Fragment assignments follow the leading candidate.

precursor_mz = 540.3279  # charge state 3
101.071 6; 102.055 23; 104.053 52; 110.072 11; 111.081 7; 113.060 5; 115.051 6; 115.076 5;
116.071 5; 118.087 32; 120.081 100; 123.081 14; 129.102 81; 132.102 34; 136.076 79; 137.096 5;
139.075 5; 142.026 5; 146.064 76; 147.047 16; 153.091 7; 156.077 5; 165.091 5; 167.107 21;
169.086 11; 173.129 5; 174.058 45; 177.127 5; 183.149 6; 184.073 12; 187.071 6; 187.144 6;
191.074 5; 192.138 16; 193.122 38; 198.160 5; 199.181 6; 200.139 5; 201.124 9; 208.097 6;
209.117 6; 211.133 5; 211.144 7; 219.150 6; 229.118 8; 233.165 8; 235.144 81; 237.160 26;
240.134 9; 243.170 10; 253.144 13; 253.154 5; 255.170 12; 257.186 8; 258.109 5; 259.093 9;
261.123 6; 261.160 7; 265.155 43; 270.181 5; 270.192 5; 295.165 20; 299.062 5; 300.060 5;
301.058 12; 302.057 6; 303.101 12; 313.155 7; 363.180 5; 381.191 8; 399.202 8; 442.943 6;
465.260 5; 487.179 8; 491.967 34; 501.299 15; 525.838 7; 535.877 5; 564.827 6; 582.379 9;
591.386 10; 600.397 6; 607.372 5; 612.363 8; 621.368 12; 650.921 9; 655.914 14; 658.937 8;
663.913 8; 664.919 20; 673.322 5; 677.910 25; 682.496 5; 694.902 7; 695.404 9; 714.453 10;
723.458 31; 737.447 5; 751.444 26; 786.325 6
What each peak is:
immonium E: 102.055
immonium M: 104.053
y1: 118.087
immonium F: 120.081
a1: 146.064
b1: 174.058
y2: 265.155
b2: 303.101
b7++: 465.260
b9++: 564.827
b10-H2O++: 612.363
b10++: 621.368
y11++: 658.937
b5: 673.322
b11++: 677.910
y12-H2O++: 714.453
y12++: 723.458
b12++: 751.444
Assignment: (ac)-MEEKLKKAKIIFV, very high, 99%
Molecular formula: C76H131N17O19S
Calculated mass: 1617.9528 Da
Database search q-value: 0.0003
Species: Mus musculus
Neutral mass: 1617.962 Da
Residues whose order the peaks leave open: E3-L5, A8-K9

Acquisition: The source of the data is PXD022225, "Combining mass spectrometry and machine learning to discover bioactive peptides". The sample was sourced from Mus musculus. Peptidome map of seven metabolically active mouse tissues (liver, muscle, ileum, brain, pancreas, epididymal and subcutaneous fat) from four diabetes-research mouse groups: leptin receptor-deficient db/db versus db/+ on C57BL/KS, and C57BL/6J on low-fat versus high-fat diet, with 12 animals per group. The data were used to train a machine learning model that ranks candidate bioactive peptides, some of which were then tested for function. Peptides analyzed as is, no protease digest. MS/MS fragmentation: HCD.